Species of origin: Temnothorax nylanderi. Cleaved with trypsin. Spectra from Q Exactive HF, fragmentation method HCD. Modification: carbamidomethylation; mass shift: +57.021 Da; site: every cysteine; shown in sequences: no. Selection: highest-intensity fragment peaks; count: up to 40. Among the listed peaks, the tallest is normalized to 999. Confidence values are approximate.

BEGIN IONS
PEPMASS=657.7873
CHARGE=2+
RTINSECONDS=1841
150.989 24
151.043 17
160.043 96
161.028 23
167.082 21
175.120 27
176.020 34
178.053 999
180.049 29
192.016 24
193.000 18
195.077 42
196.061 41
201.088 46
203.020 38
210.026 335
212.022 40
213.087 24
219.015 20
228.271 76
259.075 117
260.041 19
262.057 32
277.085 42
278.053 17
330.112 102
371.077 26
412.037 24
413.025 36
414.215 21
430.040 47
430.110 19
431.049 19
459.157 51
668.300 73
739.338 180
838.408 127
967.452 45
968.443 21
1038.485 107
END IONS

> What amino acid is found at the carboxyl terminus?
That is arginine (R).

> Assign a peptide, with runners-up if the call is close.
EM[Oxidation]AEVASYNER
Estimated confidence: 99%
Competing matches: nothing close

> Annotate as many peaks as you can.
- y6, 739.338
- y7, 838.408
- b2-H2O, 259.075
- y9, 1038.485
- b3-H2O, 330.112
- y5, 668.300
- b4-H2O, 459.157
- y8, 967.452
- b2, 277.085
- y1, 175.120
- b2-CH4SO, 213.087

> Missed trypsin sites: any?
Missed sites: 0.

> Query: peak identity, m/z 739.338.
That's y6 at m/z 739.338, in other words the last 6 residues (ASYNER), charge 1+.

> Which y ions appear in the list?
y1, y5, y6, y7, y8 and y9.

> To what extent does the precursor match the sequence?
The theoretical value, m/z 657.7852, yields a relative error of +3.2 ppm.